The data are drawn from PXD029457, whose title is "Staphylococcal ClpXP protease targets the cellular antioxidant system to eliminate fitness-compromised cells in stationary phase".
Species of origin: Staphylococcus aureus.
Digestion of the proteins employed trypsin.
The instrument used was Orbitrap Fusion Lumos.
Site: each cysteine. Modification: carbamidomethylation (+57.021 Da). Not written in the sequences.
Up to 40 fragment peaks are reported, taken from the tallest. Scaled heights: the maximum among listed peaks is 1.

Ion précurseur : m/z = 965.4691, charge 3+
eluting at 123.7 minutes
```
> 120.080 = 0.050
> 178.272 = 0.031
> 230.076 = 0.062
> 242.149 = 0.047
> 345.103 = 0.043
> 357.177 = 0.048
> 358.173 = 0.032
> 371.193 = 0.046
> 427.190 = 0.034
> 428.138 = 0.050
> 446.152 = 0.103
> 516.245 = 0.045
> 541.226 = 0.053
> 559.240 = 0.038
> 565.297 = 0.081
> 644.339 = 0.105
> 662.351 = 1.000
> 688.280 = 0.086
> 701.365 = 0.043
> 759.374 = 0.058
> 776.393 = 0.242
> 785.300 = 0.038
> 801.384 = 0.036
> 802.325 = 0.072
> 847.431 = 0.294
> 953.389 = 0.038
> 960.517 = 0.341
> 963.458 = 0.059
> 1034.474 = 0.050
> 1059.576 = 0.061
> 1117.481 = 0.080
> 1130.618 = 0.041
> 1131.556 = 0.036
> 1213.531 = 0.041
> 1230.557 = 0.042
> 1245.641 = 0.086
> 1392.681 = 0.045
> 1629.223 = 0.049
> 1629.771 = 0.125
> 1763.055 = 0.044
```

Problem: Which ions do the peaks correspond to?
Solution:
y6 662.35
y9 960.52
y8 847.43
y7 776.39
y6-H2O 644.34
b4 446.15
b6 688.28
y12 1245.64
y5 565.30
b10 1117.48
b7 802.33
b2 230.08
y10 1059.58
y7-NH3 759.37
b5-H2O 541.23
F immonium 120.08
b4-H2O 428.14
int(LEN) 357.18
int(PPYSA) 516.25
b3 345.10
b11 1230.56
b11-NH3 1213.53
y11 1130.62
b9-NH3 953.39
b7-NH3 785.30
b5 559.24
int(PPY) 358.17

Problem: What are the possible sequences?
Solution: NDDTLENPAFLGNTFDAVIANPPYSAK
Confidence: 0.99